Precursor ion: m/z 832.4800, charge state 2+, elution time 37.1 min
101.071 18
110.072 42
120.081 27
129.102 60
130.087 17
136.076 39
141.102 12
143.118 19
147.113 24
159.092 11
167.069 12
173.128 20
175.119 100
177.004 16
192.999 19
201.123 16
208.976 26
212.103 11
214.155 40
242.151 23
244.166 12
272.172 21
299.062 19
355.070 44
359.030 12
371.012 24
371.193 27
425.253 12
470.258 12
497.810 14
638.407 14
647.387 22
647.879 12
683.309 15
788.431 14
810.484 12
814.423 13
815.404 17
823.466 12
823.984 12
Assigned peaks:
175.12,y1+
497.81,y9++
647.39,y12++
242.15,b2+
371.19,b3+
470.26,b4+
425.25,y4-NH3+
101.07,a1+
214.16,a2+
Top candidate: [+57.0215]-AIEVAETVRPVPGLR
Estimated confidence: 0.35
Observed mass: 1662.945 Da

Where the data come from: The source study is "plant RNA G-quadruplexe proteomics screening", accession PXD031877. Sample species: Arabidopsis thaliana. The sample: material: 7-day-old seedling lysate. The proteins underwent trypsin digestion. Mass spectrometer: Q Exactive HF-X.